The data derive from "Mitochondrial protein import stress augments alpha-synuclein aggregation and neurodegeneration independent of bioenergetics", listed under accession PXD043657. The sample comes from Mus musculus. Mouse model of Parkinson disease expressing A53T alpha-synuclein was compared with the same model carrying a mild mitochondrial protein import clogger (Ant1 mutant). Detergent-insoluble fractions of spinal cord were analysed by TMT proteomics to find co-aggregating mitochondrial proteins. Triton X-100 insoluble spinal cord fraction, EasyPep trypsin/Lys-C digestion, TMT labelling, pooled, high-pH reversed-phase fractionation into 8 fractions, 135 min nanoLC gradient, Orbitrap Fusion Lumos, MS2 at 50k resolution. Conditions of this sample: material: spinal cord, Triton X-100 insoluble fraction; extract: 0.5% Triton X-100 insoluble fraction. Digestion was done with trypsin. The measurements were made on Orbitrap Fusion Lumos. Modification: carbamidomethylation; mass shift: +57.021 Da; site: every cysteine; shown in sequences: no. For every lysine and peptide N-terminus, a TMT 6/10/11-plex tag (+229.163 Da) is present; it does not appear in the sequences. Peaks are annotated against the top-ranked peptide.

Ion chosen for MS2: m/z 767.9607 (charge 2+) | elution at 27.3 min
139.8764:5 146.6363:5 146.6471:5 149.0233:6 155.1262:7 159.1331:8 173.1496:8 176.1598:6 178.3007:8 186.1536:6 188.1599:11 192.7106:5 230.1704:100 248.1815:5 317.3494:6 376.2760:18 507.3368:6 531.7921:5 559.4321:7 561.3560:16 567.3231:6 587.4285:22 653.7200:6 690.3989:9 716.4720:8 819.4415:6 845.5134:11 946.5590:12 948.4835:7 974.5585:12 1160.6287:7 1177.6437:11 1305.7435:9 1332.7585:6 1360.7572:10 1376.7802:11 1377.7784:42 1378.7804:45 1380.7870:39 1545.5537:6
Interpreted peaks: y(1) +K at 376.2760 | y(3) +GQ at 561.3560 | y(4) +E at 690.3989 | y(5) +E at 819.4415 | y(6) +E at 948.4835 | b(1) +K at 587.4285 | b(2) +E at 716.4720 | b(3) +E at 845.5134 | b(4) +E at 974.5585 | a(1) at 559.4321 | a(4) at 946.5590 | whole tag at 230.1704
Potential peptides:
  KEEEGQK (prob. 0.99)
Mods: only the fixed ones
Elemental formula: C58[13C]12H118N13[15N]3O21
Precursor mass error: +6.3 ppm
Share of listed intensity explained: 43%
From protein: PC4 and SFRS1-interacting protein (Psip1, Q99JF8)
Location: 232-238